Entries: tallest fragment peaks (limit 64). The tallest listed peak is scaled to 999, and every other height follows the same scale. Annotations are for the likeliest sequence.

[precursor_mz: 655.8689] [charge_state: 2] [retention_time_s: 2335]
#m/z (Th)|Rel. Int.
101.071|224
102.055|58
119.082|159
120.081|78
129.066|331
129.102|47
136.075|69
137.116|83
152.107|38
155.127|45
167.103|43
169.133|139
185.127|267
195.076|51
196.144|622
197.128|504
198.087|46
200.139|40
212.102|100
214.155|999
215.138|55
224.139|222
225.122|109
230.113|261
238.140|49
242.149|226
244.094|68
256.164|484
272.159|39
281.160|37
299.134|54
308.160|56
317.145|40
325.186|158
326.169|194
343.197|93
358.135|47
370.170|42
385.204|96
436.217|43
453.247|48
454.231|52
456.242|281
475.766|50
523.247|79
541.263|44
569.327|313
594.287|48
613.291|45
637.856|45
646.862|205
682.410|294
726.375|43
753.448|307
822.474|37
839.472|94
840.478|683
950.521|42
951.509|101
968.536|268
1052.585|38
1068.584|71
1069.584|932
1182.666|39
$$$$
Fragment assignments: 185.127 (y1 +R(+10)), 256.164 (y2 +A), 385.204 (y3 +E), 456.242 (y4 +A), 569.327 (y5 +L), 682.410 (y6 +L), 753.448 (y7 +A), 840.478 (y8 +S), 968.536 (y9 +Q), 1069.584 (y10 +T), 1182.666 (y11 +I), 242.149 (b2 +QI), 343.197 (b3 +T), 822.474 (y8-H2O), 950.521 (y9-H2O), 951.509 (y9-NH3), 475.766 (y9-H2O²⁺), 224.139 (b2-H2O), 225.122 (b2-NH3), 325.186 (b3-H2O), 326.169 (b3-NH3), 453.247 (b4-H2O), 454.231 (b4-NH3), 541.263 (b5-NH3), 101.071 (a1), 214.155 (a2), 646.862 (prec-H2O²⁺), 197.128 (IT-H2O internal), 212.102 (TQ-H2O internal), 215.138 (IT internal), 230.113 (TQ internal), 272.159 (SAL internal), 299.134 (TQS-H2O internal), 317.145 (TQS internal), 102.055 (imm. E)
Candidate: QITQSALLAEAR(+10)
ID confidence: 0.99
Modifications: a heavy SILAC label on R12
Calculated mass: 1309.7229 Da
Error: +0.2 ppm
Backbone bonds with an ion: 11 of 11
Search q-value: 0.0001
Protein match: DNA-dependent protein kinase catalytic subunit (PRKDC, P78527)
Taxon: Homo sapiens
Observed mass: 1309.723 Da

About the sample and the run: The origin of the sample is Homo sapiens. Sample details: strain: HEK293T; material: nuclear extract pull-down; extract: mononucleosome pull-down, in-gel digest; bait: H2AK119ub1 mononucleosome and unmodified H2A mononucleosome mixed. The digestion used trypsin. Note that the data were acquired on Q Exactive with HCD fragmentation.